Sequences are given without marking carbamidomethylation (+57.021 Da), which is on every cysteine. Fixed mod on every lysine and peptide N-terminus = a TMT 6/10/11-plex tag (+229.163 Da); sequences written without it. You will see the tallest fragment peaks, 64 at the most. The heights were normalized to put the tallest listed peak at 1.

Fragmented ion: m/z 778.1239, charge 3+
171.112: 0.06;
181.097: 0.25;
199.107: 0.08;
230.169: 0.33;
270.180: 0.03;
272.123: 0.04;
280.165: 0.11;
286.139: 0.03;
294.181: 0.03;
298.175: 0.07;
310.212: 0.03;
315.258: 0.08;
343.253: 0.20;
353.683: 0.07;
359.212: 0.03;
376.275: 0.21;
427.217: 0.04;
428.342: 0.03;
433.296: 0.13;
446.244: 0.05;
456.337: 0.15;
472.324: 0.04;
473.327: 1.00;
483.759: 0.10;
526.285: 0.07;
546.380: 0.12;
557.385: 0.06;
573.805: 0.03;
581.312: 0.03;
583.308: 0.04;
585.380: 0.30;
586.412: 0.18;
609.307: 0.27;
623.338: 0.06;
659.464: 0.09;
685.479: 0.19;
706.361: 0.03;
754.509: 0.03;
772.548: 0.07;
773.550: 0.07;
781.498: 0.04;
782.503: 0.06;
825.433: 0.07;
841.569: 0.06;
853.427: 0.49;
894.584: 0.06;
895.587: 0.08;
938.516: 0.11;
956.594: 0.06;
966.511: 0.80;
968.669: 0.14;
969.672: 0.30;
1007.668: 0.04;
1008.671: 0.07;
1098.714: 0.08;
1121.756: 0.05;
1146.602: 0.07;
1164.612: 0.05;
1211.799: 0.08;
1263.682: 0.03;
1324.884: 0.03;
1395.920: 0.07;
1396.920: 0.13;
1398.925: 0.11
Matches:
  ESYPFLPTVIDGVVLPK - confident, 99%
Modified residues: only the fixed ones | Molecular formula: C106[13C]8H180N20[15N]2O29 | Mass error: +0.1 ppm | Share of listed intensity explained: 61% | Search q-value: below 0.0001 | Protein match: Carboxylesterase 1D (Ces1d, Q8VCT4) | Position in protein: 313-329 | Species: Mus musculus | Measured neutral mass: 2331.350 Da
Peaks accounted for:
ion	m/z
internal PT-CO	171.112
internal PT-H2O	181.097
internal PT	199.107
tag ion	230.169
internal DGV	272.123
internal PTV-H2O	280.165
internal IDG	286.139
internal PTV	298.175
internal VLP	310.212
b1	359.212
y1	376.275
b2	446.244
y2	473.327
internal PTVID	526.285
a3	581.312
internal PTVIDG	583.308
y3	586.412
b3	609.307
y4	685.479
b4	706.361
a5	825.433
y6	841.569
b5	853.427
a6	938.516
y7	956.594
b6	966.511
b8-H2O	1146.602
b8	1164.612
b9	1263.682
Looks chimeric with: LLEPVLLLGK (2+, m/z 777.03): y2 433.296, b2 456.337, y3 546.380, b3 585.380, y4 659.464, y5 772.548, b5 781.498, b6 894.584, y7 968.669, b7 1007.668

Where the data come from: The sample derives from Mus musculus. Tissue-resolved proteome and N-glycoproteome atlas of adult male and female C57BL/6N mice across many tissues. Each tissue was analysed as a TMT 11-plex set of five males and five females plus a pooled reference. Conditions of this sample: strain: C57BL/6N; sex: male and female mixed in TMT set. The peptides come from proteins digested with trypsin. Run on Orbitrap Exploris 240, fragmented with HCD.